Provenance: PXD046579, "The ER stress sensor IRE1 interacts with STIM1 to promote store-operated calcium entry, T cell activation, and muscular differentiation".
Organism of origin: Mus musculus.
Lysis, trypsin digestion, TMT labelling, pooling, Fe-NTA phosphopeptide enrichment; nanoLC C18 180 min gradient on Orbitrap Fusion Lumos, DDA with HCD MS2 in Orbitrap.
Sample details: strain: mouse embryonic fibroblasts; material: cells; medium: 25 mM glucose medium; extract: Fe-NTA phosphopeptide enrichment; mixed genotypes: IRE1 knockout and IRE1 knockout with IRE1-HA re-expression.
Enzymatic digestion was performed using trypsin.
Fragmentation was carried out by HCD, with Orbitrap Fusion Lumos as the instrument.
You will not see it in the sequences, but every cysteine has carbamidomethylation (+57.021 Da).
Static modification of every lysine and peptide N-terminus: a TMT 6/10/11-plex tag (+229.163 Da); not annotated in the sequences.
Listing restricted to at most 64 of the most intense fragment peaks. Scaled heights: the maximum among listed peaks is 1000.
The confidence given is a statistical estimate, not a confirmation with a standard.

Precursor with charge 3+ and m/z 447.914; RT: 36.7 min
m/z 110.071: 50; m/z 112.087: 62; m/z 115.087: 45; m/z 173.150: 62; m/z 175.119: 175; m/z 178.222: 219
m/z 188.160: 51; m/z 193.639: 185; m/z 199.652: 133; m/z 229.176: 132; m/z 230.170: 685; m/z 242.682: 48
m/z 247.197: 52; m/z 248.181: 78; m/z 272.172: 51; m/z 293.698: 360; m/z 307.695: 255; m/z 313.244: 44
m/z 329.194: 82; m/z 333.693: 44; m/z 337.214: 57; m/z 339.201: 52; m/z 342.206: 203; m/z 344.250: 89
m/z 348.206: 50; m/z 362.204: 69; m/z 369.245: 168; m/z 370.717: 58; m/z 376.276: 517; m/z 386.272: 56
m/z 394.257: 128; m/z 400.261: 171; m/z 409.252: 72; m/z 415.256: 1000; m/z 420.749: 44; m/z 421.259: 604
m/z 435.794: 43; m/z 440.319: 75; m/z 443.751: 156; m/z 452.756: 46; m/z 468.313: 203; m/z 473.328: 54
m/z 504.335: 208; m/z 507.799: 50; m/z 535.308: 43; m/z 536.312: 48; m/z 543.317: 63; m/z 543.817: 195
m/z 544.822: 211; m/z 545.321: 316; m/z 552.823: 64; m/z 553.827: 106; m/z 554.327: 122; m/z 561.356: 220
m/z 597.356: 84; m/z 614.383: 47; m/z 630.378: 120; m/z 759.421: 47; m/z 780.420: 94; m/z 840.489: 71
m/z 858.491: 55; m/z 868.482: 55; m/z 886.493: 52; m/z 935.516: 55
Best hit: RVES(ph)GGAK
Assignment confidence: 0.99
Theoretical neutral mass: 1340.7219 Da
Matched intensity: 45%
Bonds covered: 5 of 7
Source protein: Protein CASC3 (Casc3, Q8K3W3)
Location: 62-69
Organism: Mus musculus
Peak labels: immonium R-NH3 = 112.09, b1++ = 193.64, cleaved tag = 230.17, b3++ = 307.70, b4-H3PO4++ = 342.21, b5-H3PO4++ = 370.72, y1+ = 376.28, b1+ = 386.27, parent-H3PO4+++ = 415.26, b2-NH3+ = 468.31, y3+ = 504.34, y4+ = 561.36, b3-NH3+ = 597.36, b3+ = 614.38, y5-H3PO4+ = 630.38, y6-H3PO4+ = 759.42, y7-H3PO4+ = 858.49, b7-H3PO4+ = 868.48